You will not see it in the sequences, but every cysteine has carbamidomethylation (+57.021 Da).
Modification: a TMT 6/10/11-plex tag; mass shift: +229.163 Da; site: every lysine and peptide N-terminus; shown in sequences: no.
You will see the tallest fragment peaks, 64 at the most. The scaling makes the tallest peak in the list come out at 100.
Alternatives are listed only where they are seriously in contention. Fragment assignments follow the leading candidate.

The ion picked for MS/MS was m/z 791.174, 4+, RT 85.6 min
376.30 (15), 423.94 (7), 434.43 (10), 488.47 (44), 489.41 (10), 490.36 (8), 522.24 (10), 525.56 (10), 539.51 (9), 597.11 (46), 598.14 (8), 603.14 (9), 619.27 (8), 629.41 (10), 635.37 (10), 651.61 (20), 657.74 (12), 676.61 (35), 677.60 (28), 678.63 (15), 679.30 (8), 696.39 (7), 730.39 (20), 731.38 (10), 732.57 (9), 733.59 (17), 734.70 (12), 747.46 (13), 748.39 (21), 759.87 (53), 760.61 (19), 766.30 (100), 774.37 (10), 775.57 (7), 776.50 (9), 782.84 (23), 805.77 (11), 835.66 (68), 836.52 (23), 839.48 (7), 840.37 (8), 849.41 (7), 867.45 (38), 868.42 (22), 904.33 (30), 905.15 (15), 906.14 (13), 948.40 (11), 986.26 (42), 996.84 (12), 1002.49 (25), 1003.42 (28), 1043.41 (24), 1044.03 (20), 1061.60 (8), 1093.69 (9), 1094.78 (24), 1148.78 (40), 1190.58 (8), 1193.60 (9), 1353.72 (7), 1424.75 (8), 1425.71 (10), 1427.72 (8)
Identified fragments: y1 at 376.30 | y2 at 733.59 | y3 2+ at 423.94 | y4 2+ at 488.47 | y10 2+ at 835.66 | y11 2+ at 904.33 | y11 3+ at 603.14 | y12 3+ at 657.74 | y13 2+ at 1043.41 | b4 at 629.41 | b5 at 730.39 | b6 at 867.45 | b6 2+ at 434.43 | b8 2+ at 539.51 | b9 2+ at 597.11 | b6-H2O at 849.41 | b5 M+1 at 731.38 | b6 M+1 at 868.42
ID: ENGVTHPIDYHTTDYVDEIKK 0.99
Modified residues: only the fixed ones
Molecular formula: C133[13C]12H224N31[15N]3O44
Calculated mass: 3160.6649 Da
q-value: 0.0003
Protein: Synaptic vesicle membrane protein VAT-1 homolog (VAT1, Q99536)
Protein positions: 231-251
Measured neutral mass: 3160.667 Da

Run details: Sample: Homo sapiens. The proteins were cleaved with trypsin. Instrument: Orbitrap Fusion Lumos, CID. Fragment tolerance: 0.5 m/z.